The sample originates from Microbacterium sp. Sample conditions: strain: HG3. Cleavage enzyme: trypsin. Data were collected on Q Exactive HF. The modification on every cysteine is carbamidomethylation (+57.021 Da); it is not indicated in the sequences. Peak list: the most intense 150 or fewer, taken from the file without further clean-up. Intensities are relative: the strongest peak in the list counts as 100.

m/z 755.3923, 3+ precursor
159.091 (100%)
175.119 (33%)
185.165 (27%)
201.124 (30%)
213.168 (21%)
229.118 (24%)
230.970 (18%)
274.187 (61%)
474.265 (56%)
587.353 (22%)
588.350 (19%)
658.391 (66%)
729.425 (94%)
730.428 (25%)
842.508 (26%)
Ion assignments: 175.119 y(1)+, 274.187 y(2)+, 474.265 y(4)+, 587.353 y(5)+, 658.391 y(6)+, 729.425 y(7)+, 842.508 y(8)+, 185.165 a(2)+, 201.124 int VT, 229.118 int LD, 159.091 imm W, 730.428 y(7)+ M+1
Match: VLDNDVTAWSSSFLAALAEVR
Est. probability: 90%
Modified residues: none
Monoisotopic mass: 2263.1485 Da
Mass error: +2.9 ppm
Intensity explained: 91%
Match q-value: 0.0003